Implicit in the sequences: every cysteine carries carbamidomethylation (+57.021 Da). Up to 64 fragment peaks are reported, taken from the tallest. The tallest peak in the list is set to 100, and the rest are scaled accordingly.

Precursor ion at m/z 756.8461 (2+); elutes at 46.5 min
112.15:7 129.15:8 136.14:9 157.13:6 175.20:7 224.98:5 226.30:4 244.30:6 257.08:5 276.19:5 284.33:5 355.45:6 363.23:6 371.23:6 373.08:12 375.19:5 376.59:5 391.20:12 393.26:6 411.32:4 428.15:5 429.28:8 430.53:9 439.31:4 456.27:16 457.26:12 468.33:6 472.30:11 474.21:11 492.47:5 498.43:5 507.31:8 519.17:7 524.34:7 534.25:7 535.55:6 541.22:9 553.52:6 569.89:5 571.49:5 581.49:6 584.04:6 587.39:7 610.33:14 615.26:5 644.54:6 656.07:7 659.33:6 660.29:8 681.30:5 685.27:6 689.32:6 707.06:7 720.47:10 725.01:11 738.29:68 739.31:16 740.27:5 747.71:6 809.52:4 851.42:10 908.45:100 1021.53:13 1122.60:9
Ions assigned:
* 175.20 = y1
* 610.33 = y5
* 681.30 = y6
* 738.29 = y7
* 851.42 = y8
* 908.45 = y9
* 1021.53 = y10
* 1122.60 = y11
* 391.20 = b3
* 157.13 = y1-H2O
* 373.08 = b3-H2O
* 474.21 = b4-H2O
* 587.39 = b5-H2O
* 363.23 = a3
* 739.31 = y7 M+1
Possible sequences:
1. ENM(+15.99)TIGIGAGQM(+31.99)SR: leaning
Observed mass: 1511.678 Da

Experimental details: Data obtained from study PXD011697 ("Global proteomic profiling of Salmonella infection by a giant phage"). Source species: Salmonella phage SPN3US. Recorded for this sample: material: cells; medium: M9CA medium with glucose. Protease used: trypsin. Instrument | Orbitrap Fusion Lumos. Fragment m/z values are accurate only to about 0.5.